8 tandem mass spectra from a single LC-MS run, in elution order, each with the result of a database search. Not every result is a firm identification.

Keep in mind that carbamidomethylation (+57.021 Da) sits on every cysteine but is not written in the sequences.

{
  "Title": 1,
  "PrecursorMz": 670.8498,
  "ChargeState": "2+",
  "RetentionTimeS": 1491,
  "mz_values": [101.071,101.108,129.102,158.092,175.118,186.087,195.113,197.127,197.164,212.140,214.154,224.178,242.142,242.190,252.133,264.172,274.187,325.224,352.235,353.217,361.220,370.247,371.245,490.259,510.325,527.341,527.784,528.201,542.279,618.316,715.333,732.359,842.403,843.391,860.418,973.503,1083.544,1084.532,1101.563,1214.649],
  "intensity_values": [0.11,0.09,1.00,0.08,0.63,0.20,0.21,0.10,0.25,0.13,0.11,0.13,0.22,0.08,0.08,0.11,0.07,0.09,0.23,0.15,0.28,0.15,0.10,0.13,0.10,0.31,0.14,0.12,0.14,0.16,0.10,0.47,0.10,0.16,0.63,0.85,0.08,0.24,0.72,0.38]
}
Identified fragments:
* 175.12 = y1
* 274.19 = y2
* 361.22 = y3
* 490.26 = y4
* 618.32 = y5
* 732.36 = y6
* 860.42 = y7
* 973.50 = y8
* 1101.56 = y9
* 158.09 = y1-17
* 715.33 = y6-17
* 842.40 = y7-18
* 843.39 = y7-17
* 1083.54 = y9-18
* 1084.53 = y9-17
* 542.28 = y9-18^2+
* 212.14 = a2
* 101.07 = immonium Q
Proposed peptides:
- [Delta:H(2)C(2)]-NVQLQNQESVR, fairly high, 90%
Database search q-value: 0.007
Species: Mus musculus

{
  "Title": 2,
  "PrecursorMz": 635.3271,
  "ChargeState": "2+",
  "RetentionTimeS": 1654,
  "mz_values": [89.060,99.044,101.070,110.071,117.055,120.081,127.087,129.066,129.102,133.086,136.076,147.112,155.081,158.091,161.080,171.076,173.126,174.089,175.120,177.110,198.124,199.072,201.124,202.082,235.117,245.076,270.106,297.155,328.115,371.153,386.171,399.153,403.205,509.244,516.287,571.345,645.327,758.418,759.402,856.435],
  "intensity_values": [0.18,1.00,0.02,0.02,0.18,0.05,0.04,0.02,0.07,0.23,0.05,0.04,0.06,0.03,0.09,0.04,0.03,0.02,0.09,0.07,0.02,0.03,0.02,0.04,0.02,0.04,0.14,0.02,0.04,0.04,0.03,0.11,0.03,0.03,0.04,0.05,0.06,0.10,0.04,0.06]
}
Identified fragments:
* 175.12 = y1
* 403.21 = y3
* 516.29 = y4
* 645.33 = y5
* 758.42 = y6
* 155.08 = b2
* 270.11 = b3
* 399.15 = b4
* 158.09 = y1-17
* 386.17 = y3-17
* 127.09 = a2
* 371.15 = a4
Proposed peptides:
- [Delta:H(2)C(2)]-AGDEILEINNR, fairly high, 85%
- something unlisted, very low, 15%
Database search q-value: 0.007
Species: Mus musculus

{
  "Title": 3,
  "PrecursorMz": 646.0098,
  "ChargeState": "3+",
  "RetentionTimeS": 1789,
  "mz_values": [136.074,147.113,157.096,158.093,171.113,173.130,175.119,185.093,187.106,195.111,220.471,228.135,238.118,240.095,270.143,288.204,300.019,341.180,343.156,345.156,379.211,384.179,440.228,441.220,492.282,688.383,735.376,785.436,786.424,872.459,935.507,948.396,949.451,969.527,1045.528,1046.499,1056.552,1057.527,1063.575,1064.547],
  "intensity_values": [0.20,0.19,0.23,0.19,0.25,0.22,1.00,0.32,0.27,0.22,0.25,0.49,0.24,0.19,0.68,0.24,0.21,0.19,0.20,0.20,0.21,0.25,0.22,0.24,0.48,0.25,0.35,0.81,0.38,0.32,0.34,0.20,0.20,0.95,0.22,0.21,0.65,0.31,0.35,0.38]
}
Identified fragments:
* 175.12 = y1
* 688.38 = y6
* 785.44 = y7
* 872.46 = y8
* 969.53 = y9
* 1056.55 = y10
* 270.14 = b3
* 341.18 = b4
* 1064.55 = b12
* 158.09 = y1-17
* 195.11 = b2-18
* 949.45 = b11-18
* 1046.50 = b12-18
* 157.10 = GV internal
* 185.09 = SP internal
* 187.11 = VS internal
* 343.16 = SPSA internal
* 384.18 = PTGQ internal
Proposed peptides:
- [Acetyl]-LGGAPTGQGVSPSPSAILER, very low, 35%
- something unlisted, medium, 65%

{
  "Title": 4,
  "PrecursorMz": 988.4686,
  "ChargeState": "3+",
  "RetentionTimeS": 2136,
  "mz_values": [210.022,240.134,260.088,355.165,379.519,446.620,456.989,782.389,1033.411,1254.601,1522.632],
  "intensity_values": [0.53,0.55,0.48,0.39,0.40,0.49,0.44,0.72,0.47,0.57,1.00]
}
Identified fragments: nothing assigned
Proposed peptides: none found

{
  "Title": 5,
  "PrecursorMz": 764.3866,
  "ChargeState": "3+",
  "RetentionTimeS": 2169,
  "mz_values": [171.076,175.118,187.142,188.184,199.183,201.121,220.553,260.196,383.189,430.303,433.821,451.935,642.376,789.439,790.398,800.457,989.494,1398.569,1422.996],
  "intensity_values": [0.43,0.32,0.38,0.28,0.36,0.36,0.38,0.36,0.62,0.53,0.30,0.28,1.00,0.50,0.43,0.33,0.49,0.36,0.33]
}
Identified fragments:
* 260.20 = y2
* 187.14 = y3^2+
* 430.30 = y4
* 642.38 = y6
* 789.44 = y7
* 989.49 = y9
* 171.08 = b2-18
* 383.19 = PDGL internal
Proposed peptides:
- STELEKDAQEGLAEFPDGLIK as its M+1 isotope, fairly high, 90%
Species: Mus musculus

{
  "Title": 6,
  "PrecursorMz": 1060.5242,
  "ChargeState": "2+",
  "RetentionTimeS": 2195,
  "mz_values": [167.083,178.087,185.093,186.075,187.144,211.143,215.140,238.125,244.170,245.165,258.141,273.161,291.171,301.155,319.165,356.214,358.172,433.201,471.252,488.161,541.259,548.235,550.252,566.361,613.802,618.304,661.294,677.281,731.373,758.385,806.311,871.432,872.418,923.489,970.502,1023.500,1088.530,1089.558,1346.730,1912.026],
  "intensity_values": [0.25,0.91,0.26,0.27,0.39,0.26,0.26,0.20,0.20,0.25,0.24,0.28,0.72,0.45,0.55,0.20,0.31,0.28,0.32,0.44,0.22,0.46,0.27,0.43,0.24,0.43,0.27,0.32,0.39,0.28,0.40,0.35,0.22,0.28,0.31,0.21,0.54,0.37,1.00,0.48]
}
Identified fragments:
* 618.30 = y5
* 731.37 = y6
* 1088.53 = y9
* 319.17 = b2
* 433.20 = b3
* 548.24 = b4
* 677.28 = b5
* 806.31 = b6
* 258.14 = y2-18
* 970.50 = y8-17
* 301.16 = b2-18
* 178.09 = a1
* 291.17 = a2
* 187.14 = IT-28 internal
* 215.14 = IT internal
* 356.21 = ELI internal
* 358.17 = TQQ internal
* 471.25 = ITQQ internal
* 488.16 = NDEE internal
Proposed peptides:
- [Acetyl]-YLNDEELITQQLNDLEK, fairly high, 90%
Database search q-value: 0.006
Species: Mus musculus

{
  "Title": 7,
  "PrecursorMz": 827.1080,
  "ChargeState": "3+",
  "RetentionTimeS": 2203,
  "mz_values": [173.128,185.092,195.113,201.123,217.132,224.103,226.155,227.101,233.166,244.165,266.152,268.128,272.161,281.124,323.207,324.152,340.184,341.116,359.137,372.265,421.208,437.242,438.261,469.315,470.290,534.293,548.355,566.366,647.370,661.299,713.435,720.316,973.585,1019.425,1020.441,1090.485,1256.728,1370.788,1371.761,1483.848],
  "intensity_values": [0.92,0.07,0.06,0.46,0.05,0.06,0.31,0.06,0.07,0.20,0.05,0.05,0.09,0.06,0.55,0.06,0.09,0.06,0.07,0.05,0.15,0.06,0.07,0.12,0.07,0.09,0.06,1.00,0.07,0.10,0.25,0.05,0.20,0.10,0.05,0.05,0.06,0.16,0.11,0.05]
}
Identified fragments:
* 244.17 = y2
* 713.44 = y6
* 470.29 = b4
* 226.16 = y2-18
* 340.18 = b6-17^2+
Proposed peptides:
- LPKMPEMTM[Oxidation]PDIRLPEVQLPK, very low, 20%
- GLLGPKGPPGPPGPPGVTGM[Oxidation]DGQPGPK as its M+1 isotope, very low, 20%
- GLLGPKGPPGPPGPPGVTGMDGQP[Oxidation]GPK as its M+1 isotope, very low, 5%
- GLLGPKGPP[Oxidation]GPPGPPGVTGMDGQPGPK as its M+1 isotope, very low, 5%
- something unlisted, low, 50%

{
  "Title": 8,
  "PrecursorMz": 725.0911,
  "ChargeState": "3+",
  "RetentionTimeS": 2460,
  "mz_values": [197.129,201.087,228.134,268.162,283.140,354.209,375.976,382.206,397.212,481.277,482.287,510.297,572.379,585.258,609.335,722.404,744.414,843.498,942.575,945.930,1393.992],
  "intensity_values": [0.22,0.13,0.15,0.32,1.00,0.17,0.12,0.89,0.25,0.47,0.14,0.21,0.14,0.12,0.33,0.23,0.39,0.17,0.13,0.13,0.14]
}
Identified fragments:
* 572.38 = y5
* 744.41 = y7
* 843.50 = y8
* 942.58 = y9
* 283.14 = b3
* 382.21 = b4
* 481.28 = b5
* 609.34 = b6
* 722.40 = b7
* 354.21 = a4
* 197.13 = PV internal
* 201.09 = AE internal
* 228.13 = QV internal
* 268.16 = PVA internal
* 397.21 = PVAE internal
* 510.30 = PVAEI internal
* 482.29 = b5 isotope
Proposed peptides:
- [Delta:H(2)C(2)]-AGQVVQIPVAEIVVGDIAQIK, low, 40%
- something unlisted, low, 60%

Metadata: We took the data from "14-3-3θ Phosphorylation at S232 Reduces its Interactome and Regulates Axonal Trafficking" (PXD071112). organism=Mus musculus. Experimental condition: material: cerebral cortex; genotype: 14-3-3θ S232A knock-in; sex: male; time: 3 months of age; extract: anti-14-3-3θ immunoprecipitation. enzyme=trypsin. The measurements used LTQ Orbitrap Velos as the mass spectrometer and HCD for fragmentation.